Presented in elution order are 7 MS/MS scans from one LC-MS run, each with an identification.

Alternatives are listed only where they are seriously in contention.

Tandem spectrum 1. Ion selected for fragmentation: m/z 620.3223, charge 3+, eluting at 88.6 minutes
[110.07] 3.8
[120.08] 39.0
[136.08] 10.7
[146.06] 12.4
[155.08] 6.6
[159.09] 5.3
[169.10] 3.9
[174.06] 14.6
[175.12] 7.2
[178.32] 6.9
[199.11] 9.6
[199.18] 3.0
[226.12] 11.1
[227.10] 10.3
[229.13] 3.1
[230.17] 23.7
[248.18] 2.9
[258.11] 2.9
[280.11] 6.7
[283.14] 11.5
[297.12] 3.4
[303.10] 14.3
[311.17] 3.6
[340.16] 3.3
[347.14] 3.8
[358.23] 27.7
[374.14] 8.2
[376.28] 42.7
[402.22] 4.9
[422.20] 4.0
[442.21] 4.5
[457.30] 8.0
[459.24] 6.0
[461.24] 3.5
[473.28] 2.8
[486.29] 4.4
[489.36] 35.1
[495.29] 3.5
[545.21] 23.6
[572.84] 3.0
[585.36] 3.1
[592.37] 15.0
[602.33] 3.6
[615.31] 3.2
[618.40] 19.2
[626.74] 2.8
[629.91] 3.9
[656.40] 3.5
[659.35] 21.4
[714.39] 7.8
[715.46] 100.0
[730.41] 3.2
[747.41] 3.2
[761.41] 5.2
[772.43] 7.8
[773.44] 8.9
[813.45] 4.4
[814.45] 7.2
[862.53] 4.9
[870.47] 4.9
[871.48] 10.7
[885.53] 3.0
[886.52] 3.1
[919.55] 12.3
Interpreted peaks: 376.28 -> y1 +K[+229.1629]; 489.36 -> y2 +L; 618.40 -> y3 +E; 715.46 -> y4 +P; 358.23 -> y4++; 862.53 -> y5 +F; 919.55 -> y6 +G; 572.84 -> y8++ +PQ; 174.06 -> b1 +[+42.0106]-M; 303.10 -> b2 +E; 374.14 -> b3 +A; 545.21 -> b5 +NG; 146.06 -> a1; 155.08 -> internal GP; 199.11 -> internal PE-CO; 226.12 -> internal PQ; 227.10 -> internal PE; 283.14 -> internal GPQ; 340.16 -> internal GPQG; 120.08 -> F immonium; 230.17 -> intact tag
Rank 1: [+42.0106]-MEANGLGPQGFPELK[+229.1629]
Match probability: 99%
Molecular formula: C80[13C]4H132N19[15N]O25S
Mass error: -2.5 ppm
Bond coverage: 11 of 14
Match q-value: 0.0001

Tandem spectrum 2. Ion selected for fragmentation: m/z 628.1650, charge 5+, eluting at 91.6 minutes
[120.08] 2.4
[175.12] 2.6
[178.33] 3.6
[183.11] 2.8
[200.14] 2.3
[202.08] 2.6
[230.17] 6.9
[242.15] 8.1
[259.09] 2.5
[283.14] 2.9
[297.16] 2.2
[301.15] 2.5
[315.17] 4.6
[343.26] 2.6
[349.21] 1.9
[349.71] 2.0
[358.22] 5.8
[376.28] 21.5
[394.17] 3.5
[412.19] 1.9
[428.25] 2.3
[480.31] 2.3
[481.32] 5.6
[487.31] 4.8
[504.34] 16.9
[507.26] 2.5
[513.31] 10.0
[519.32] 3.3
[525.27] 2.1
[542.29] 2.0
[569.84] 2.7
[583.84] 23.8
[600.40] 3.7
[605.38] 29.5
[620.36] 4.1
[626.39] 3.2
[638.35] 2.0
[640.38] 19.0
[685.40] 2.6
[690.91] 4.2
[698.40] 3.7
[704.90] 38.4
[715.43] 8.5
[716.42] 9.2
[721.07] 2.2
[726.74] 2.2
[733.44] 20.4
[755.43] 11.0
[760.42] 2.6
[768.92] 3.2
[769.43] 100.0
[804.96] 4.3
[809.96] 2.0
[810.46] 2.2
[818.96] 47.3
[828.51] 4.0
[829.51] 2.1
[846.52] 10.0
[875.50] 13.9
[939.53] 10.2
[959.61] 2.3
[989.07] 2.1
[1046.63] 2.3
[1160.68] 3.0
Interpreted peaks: 376.28 -> y1 +K[+229.1629]; 504.34 -> y2 +Q; 605.38 -> y3 +T; 733.44 -> y4 +Q; 846.52 -> y5 +I; 959.61 -> y6 +L; 480.31 -> y6++; 1160.68 -> y8 +NS; 343.26 -> b1 +[+229.1629]-L; 519.32 -> b8++; 583.84 -> b9++ +E; 640.38 -> b10++ +L; 704.90 -> b11++ +E; 769.43 -> b12++ +E; 818.96 -> b13++ +V; 875.50 -> b14++ +L; 939.53 -> b15++ +Q; 989.07 -> b16++ +V; 487.31 -> y2-NH3; 715.43 -> y4-H2O; 716.42 -> y4-NH3; 358.22 -> y4-H2O++; 828.51 -> y5-H2O; 829.51 -> y5-NH3; 685.40 -> y10-H2O++; 760.42 -> b12-H2O++; 809.96 -> b13-H2O++; 202.08 -> internal NS; 242.15 -> internal LQ; 259.09 -> internal EE; 283.14 -> internal VNS-H2O; 297.16 -> internal NSL-H2O; 301.15 -> internal VNS; 315.17 -> internal NSL; 428.25 -> internal NSLI; 230.17 -> intact tag; 810.46 -> b13-H2O++ iso1
Rank 1: [+229.1629]-LTPRPTAAELEEVLQVNSLIQTQK[+229.1629]
Match probability: 99%
Molecular formula: C133[13C]8H240N34[15N]2O43
Mass error: -0.7 ppm
Bond coverage: 16 of 23
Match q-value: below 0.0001

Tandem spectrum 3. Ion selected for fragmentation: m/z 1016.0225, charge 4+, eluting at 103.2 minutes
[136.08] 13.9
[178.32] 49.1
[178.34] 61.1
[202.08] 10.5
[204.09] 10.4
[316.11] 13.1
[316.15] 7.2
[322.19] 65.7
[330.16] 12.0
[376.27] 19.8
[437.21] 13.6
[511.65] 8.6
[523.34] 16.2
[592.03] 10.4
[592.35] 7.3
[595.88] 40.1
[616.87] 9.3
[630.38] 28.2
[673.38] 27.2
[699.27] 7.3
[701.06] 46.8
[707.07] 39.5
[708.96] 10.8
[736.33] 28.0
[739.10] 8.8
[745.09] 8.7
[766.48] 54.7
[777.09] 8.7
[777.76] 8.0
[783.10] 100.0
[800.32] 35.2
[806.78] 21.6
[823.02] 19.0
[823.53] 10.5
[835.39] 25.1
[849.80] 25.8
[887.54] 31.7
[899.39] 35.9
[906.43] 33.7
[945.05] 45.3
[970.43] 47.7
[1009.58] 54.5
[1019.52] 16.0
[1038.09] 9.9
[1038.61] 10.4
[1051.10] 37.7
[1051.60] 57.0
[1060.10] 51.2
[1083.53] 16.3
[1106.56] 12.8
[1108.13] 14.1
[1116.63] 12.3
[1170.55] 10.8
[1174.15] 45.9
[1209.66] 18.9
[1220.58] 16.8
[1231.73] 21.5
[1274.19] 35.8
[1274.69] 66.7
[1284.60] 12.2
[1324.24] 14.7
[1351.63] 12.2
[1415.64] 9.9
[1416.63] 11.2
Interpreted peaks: 322.19 -> y2 +FR; 437.21 -> y3 +D; 699.27 -> y5 +M[+15.9949]D; 800.32 -> y6 +T; 899.39 -> y7 +V; 970.43 -> y8 +A; 1083.53 -> y9 +L; 1170.55 -> y10 +S; 1284.60 -> y11 +N; 1415.64 -> y12 +M; 595.88 -> b4++; 708.96 -> b6++ +LI; 766.48 -> b7++ +D; 823.02 -> b8++ +L; 887.54 -> b9++ +E; 592.03 -> b9+++; 945.05 -> b10++ +D; 630.38 -> b10+++; 1009.58 -> b11++ +E; 673.38 -> b11+++; 1060.10 -> b12++ +T; 707.07 -> b12+++; 1116.63 -> b13++ +I; 1174.15 -> b14++ +D; 783.10 -> b14+++; 1209.66 -> b15++ +A; 806.78 -> b15+++; 1274.19 -> b16++ +E; 849.80 -> b16+++; 736.33 -> y6-CH4SO; 835.39 -> y7-CH4SO; 906.43 -> y8-CH4SO; 1019.52 -> y9-CH4SO; 1351.63 -> y12-CH4SO; 1051.10 -> b12-H2O++; 1051.60 -> b12-NH3++; 1108.13 -> b13-NH3++; 202.08 -> internal NS; 316.11 -> internal DAE; 330.16 -> internal TID; 1274.69 -> b16++ iso1
Rank 1: [+229.1629]-K[+229.1629]K[+229.1629]MDLIDLEDETIDAEVMNSLAVTM[+15.9949]DDFR
Match probability: 99%
Molecular formula: C166[13C]12H293N38[15N]3O59S3
Mass error: -1.3 ppm
Bond coverage: 22 of 28
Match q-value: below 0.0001

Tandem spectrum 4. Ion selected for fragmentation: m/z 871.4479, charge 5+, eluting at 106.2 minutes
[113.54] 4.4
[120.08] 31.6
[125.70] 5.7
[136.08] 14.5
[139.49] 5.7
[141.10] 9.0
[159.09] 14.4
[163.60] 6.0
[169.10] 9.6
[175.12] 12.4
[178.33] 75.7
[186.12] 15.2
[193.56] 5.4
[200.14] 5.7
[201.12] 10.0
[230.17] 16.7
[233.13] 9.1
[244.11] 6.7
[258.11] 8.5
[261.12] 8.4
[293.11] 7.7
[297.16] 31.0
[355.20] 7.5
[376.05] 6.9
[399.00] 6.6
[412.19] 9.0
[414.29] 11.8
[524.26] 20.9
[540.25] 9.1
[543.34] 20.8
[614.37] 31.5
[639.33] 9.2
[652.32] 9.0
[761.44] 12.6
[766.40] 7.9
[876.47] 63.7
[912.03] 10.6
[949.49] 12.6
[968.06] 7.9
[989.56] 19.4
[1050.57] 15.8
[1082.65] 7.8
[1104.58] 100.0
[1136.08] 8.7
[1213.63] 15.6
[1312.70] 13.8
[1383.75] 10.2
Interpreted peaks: 175.12 -> y1 +R; 524.26 -> y4 +PHD; 652.32 -> y5 +Q; 1050.57 -> y9; 1213.63 -> y10 +Y; 1312.70 -> y11 +V; 1383.75 -> y12 +A; 414.29 -> b2 +[+229.1629]-AL; 543.34 -> b3 +E; 614.37 -> b4 +A; 761.44 -> b5 +F; 876.47 -> b6 +D; 989.56 -> b7 +L; 1104.58 -> b8 +D; 141.10 -> internal PA-CO; 169.10 -> internal PA; 233.13 -> internal PY-CO; 244.11 -> internal WG; 261.12 -> internal PY; 297.16 -> internal PAQ; 120.08 -> F immonium; 136.08 -> Y immonium; 159.09 -> W immonium; 230.17 -> intact tag
Rank 1: [+229.1629]-ALEAFDLDPAQWGVNVQPYSGSPANLAVYTALLQPHDR
Match probability: 90%
Molecular formula: C195[13C]4H299N50[15N]O59
Mass error: -0.9 ppm
Bond coverage: 14 of 37
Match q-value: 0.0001

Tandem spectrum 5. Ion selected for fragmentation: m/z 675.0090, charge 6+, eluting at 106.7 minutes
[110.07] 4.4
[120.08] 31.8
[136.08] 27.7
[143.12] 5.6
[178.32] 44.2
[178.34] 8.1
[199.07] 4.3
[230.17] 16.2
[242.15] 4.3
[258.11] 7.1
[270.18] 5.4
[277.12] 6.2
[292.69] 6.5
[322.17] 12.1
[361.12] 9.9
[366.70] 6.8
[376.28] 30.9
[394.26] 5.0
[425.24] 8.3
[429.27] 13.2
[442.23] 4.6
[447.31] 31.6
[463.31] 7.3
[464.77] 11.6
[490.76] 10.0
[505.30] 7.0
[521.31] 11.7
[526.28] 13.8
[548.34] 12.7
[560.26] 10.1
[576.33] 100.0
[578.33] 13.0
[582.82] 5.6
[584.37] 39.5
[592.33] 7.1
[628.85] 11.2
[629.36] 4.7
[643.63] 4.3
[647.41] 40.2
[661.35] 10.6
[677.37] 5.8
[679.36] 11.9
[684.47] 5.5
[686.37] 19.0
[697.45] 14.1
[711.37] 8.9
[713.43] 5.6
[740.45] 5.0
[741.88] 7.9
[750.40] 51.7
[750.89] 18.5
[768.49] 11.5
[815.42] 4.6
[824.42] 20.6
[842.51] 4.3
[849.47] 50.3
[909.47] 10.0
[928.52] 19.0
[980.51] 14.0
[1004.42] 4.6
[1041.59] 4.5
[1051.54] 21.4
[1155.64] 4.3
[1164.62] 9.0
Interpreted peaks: 376.28 -> y1 +K[+229.1629]; 447.31 -> y2 +A; 584.37 -> y3 +H; 292.69 -> y3++; 697.45 -> y4 +I; 768.49 -> y5 +A; 928.52 -> y6 +C[+57.0215]; 464.77 -> y6++; 521.31 -> y7++ +L; 1155.64 -> y8 +N; 578.33 -> y8++; 628.85 -> y9++ +T; 686.37 -> y10++ +D; 750.89 -> y11++ +E; 824.42 -> y12++ +F; 909.47 -> y14++ +GL; 677.37 -> y16+++ +LV; 505.30 -> b2 +[+229.1629]-FQ; 592.33 -> b3 +S; 679.36 -> b4 +S; 750.40 -> b5 +A; 849.47 -> b6 +V; 980.51 -> b7 +M; 1051.54 -> b8 +A; 1164.62 -> b9 +L; 741.88 -> y11-H2O++; 815.42 -> y12-H2O++; 661.35 -> b4-H2O; 242.15 -> internal LQ; 258.11 -> internal QE; 270.18 -> internal LVG; 277.12 -> internal FE; 361.12 -> internal EAC[+57.0215]; 442.23 -> internal ALQE; 110.07 -> H immonium; 120.08 -> F immonium; 136.08 -> Y immonium; 230.17 -> intact tag
Rank 1: [+229.1629]-FQSSAVMALQEAC[+57.0215]EAYLVGLFEDTNLC[+57.0215]AIHAK[+229.1629]
Match probability: 99%
Molecular formula: C173[13C]8H284N42[15N]2O54S3
Mass error: -2.4 ppm
Bond coverage: 22 of 31
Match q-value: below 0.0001

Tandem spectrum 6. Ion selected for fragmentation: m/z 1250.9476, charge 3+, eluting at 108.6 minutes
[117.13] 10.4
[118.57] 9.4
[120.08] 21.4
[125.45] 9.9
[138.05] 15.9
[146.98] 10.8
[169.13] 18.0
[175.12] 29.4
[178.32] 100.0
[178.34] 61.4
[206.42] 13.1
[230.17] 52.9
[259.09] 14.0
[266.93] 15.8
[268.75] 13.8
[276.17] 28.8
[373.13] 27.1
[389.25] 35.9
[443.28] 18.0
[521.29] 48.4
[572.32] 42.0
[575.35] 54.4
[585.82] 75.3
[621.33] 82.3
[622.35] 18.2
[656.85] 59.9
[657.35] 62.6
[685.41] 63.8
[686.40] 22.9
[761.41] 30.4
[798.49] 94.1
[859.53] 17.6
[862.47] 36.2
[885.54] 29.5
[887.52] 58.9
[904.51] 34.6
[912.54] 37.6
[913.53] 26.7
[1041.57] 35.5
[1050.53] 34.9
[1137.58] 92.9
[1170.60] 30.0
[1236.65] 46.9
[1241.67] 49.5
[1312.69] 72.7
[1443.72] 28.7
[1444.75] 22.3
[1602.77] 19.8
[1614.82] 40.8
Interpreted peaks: 175.12 -> y1 +R; 276.17 -> y2 +T; 389.25 -> y3 +I; 575.35 -> y5 +SV; 761.41 -> y7 +GE; 862.47 -> y8 +T; 1050.53 -> y10 +ST; 1137.58 -> y11 +S; 1236.65 -> y12 +V; 443.28 -> b2 +[+229.1629]-NV; 572.32 -> b3 +E; 685.41 -> b4 +L; 798.49 -> b5 +I; 912.54 -> b6 +N; 1041.57 -> b7 +E; 1170.60 -> b8 +E; 1241.67 -> b9 +A; 1312.69 -> b10 +A; 1443.72 -> b11 +M; 259.09 -> internal EE; 373.13 -> internal NEE; 120.08 -> F immonium; 230.17 -> intact tag
Rank 1: [+229.1629]-NVELINEEAAMFDSLLMDSYVSSTTGESVITR
Match probability: 99%
Molecular formula: C158[13C]4H261N38[15N]O58S2
Mass error: -0.2 ppm
Bond coverage: 19 of 31
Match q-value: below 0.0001

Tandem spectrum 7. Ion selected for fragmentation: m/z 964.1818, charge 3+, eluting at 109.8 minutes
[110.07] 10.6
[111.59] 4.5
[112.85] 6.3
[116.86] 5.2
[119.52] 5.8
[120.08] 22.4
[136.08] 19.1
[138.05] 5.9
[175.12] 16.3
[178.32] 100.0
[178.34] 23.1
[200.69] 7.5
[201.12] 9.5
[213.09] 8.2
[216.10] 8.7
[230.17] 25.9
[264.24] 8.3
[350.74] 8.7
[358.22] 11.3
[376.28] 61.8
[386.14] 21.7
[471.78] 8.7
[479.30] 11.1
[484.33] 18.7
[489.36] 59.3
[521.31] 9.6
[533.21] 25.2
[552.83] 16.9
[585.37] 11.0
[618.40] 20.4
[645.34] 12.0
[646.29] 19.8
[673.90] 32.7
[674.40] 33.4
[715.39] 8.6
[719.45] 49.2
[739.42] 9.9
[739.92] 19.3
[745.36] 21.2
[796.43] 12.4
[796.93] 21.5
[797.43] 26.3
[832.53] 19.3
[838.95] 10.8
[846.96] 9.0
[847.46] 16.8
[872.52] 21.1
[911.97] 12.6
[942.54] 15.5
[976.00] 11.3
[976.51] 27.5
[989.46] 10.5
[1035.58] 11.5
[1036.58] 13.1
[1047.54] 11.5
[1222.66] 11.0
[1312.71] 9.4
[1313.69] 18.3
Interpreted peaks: 376.28 -> y1 +K[+229.1629]; 489.36 -> y2 +L; 618.40 -> y3 +E; 719.45 -> y4 +T; 832.53 -> y5 +L; 1222.66 -> y9; 386.14 -> b3 +[+42.0106]-MDP; 533.21 -> b4 +F; 646.29 -> b5 +L; 745.36 -> b6 +V; 110.07 -> H immonium; 120.08 -> F immonium; 230.17 -> intact tag
Rank 1: [+42.0106]-MDPFLVLLHSVSSSLSSSELTELK[+229.1629]
Match probability: 90%
Molecular formula: C126[13C]4H213N28[15N]O42S
Mass error: -0.4 ppm
Bond coverage: 10 of 23
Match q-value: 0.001
Further peaks fit a co-eluting peptide: [+229.1629]-GK[+229.1629]NQAFIEMNTEEAANTMVNYYTSVTPVLR, charge 4, m/z 963.24; its peaks: 175.12 -> y1; 484.33 -> y4; 585.37 -> y5; 872.52 -> y8; 1035.58 -> y9

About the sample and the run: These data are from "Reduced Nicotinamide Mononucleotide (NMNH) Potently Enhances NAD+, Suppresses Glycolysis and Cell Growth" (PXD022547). Sample source (organism): Homo sapiens. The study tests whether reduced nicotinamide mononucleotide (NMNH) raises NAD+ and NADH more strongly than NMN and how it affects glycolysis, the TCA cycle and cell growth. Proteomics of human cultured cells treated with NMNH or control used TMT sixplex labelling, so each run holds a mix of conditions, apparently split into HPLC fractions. Experimental condition: material: cultured cells. The proteins underwent trypsin digestion. Acquisition: HCD on Orbitrap Fusion Lumos.